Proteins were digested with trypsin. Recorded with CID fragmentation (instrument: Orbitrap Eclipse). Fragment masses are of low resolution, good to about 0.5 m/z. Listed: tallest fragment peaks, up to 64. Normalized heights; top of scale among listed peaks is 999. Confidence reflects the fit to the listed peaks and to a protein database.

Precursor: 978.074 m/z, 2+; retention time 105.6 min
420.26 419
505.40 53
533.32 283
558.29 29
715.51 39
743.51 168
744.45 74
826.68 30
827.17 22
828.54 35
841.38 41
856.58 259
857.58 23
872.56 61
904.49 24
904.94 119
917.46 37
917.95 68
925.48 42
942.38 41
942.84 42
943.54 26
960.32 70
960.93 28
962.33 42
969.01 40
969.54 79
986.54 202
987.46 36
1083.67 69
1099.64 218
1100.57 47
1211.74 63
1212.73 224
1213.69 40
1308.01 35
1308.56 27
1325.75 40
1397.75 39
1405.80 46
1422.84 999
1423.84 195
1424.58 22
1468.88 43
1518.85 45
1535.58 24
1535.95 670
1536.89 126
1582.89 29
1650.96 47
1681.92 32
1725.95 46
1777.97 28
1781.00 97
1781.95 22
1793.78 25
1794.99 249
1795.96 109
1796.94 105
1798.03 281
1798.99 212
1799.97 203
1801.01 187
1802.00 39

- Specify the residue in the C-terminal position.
  Arginine, written R.

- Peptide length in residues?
  Its length is 14 residues.

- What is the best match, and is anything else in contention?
  1. (tmtpro)-DLPLLINQWANVVR - 99%

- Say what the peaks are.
  y5+ 558.29 | y6+ +W 744.45 | y7+ +Q 872.56 | y8+ +N 986.54 | y9+ +I 1099.64 | y10+ +L 1212.73 | y11+ +L 1325.75 | y12+ +P 1422.84 | y13+ +L 1535.95 | b1+ +(tmtpro)-D 420.26 | b2+ +L 533.32 | b4+ +PL 743.51 | b5+ +L 856.58 | b7+ +IN 1083.67 | b8+ +Q 1211.74 | b9+ +W 1397.75 | b10+ +A 1468.88 | b11+ +N 1582.89 | b12+ +V 1681.92 | b13+ +V 1781.00 | y12-NH3+ 1405.80 | y13-NH3+ 1518.85 | a2+ 505.40 | a4+ 715.51 | a5+ 828.54 | b5+ 13C 857.58 | y8+ 13C 987.46 | y9+ 13C 1100.57 | y10+ 13C 1213.69 | y12+ 13C 1423.84 | y13+ 13C 1536.89 | b13+ 13C 1781.95

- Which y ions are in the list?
  y5, y6, y7, y8, y9, y10, y11, y12 and y13.

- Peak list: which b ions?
  b1, b2, b4, b5, b7, b8, b9, b10, b11, b12 and b13.